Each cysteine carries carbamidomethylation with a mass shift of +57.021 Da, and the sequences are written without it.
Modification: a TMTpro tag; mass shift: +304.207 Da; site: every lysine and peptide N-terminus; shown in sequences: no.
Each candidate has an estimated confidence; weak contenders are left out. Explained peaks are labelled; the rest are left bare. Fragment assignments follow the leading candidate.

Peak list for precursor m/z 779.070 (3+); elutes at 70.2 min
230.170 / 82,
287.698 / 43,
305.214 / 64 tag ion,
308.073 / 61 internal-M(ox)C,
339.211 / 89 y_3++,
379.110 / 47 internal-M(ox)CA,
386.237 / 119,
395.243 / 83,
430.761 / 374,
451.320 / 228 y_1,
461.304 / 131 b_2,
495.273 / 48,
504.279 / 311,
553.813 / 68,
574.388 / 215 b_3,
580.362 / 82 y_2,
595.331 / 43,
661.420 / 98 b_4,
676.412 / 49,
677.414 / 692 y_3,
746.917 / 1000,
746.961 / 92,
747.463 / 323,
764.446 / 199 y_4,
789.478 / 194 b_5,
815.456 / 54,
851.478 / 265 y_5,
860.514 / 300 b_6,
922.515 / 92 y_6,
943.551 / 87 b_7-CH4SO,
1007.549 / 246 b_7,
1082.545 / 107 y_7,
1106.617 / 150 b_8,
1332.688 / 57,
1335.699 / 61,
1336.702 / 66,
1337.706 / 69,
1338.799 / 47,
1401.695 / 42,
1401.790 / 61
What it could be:
#1 GVLSQAM(ox)VM(ox)CASSPEK	0.99
PTMs: oxidation on M7 and oxidation on M9
Formula: C85[13C]14H169N21[15N]4O32S3
Theoretical neutral mass: 2334.1879 Da
Intensity explained: 52%
Backbone bonds with an ion: 14 of 15
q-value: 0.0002
Species: Homo sapiens
Measured neutral mass: 2334.188 Da
Stretches of unproven order: G1-V2

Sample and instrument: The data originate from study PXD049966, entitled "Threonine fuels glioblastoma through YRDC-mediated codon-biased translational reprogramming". The origin of the sample is Homo sapiens. Sample details: strain: GSC456; material: glioblastoma stem cells; health: glioblastoma; fraction: 04. For digestion, trypsin was used. Instrument: Orbitrap Fusion Lumos (fragmentation by HCD).